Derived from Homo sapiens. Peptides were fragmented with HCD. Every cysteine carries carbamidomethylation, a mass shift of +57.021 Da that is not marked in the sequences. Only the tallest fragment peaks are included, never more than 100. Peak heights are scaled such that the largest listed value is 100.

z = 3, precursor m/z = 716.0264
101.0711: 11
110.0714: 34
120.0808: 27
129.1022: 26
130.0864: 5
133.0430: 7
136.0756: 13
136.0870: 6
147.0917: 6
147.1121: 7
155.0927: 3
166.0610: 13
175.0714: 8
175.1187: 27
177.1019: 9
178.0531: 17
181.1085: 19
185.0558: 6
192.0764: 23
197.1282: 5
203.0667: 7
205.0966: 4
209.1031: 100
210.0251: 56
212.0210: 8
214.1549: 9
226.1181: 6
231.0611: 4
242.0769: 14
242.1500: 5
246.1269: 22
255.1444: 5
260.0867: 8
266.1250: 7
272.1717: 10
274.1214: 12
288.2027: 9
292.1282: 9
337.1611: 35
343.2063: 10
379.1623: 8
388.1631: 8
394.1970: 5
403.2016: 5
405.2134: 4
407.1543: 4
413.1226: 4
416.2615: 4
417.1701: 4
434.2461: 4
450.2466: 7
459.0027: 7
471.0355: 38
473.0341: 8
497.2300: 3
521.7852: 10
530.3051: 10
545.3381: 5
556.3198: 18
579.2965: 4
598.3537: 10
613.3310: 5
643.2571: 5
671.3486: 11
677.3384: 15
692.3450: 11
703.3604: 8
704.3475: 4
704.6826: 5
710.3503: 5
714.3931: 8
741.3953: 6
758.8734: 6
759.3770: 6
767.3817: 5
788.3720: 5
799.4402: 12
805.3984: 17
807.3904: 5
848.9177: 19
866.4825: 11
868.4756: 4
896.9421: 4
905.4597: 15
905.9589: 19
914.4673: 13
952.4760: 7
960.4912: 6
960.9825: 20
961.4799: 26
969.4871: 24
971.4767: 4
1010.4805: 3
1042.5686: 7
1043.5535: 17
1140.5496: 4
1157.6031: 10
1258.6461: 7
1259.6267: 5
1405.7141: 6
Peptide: AHQIYQFTDKDKDNVAPR
Reliability: 99%
Elemental formula: C94H144N28O30 | Theoretical neutral mass: 2145.0603 Da | Intensity explained: 53% | Bonds covered: 16 of 17 | Protein: Pro-adrenomedullin (ADM, P35318) | Order taken from the database: N14-V15
Fragment annotation: 175.1187 (y1) | 272.1717 (y2) | 343.2063 (y3) | 556.3198 (y5) | 671.3486 (y6) | 799.4402 (y7) | 914.4673 (y8) | 1042.5686 (y9) | 521.7852 (y9(2+)) | 1157.6031 (y10) | 579.2965 (y10(2+)) | 1258.6461 (y11) | 1405.7141 (y12) | 703.3604 (y12(2+)) | 767.3817 (y13(2+)) | 848.9177 (y14(2+)) | 905.4597 (y15(2+)) | 969.4871 (y16(2+)) | 692.3450 (y17(3+)) | 209.1031 (b2) | 337.1611 (b3) | 450.2466 (b4) | 255.1444 (y2-NH3) | 758.8734 (y13-NH3(2+)) | 896.9421 (y15-NH3(2+)) | 960.4912 (y16-H2O(2+)) | 960.9825 (y16-NH3(2+)) | 971.4767 (b8-H2O) | 181.1085 (a2) | 710.3503 (precursor-NH3(3+)) | 214.1549 (internal QI-CO) | 242.1500 (internal QI) | 266.1250 (internal HQ) | 292.1282 (internal YQ) | 405.2134 (internal QIY) | 101.0711 (imm Q) | 110.0714 (imm H) | 120.0808 (imm F) | 136.0756 (imm Y) | 759.3770 (y13-NH3(2+) isotope) | 905.9589 (y15(2+) isotope) | 961.4799 (y16-NH3(2+) isotope)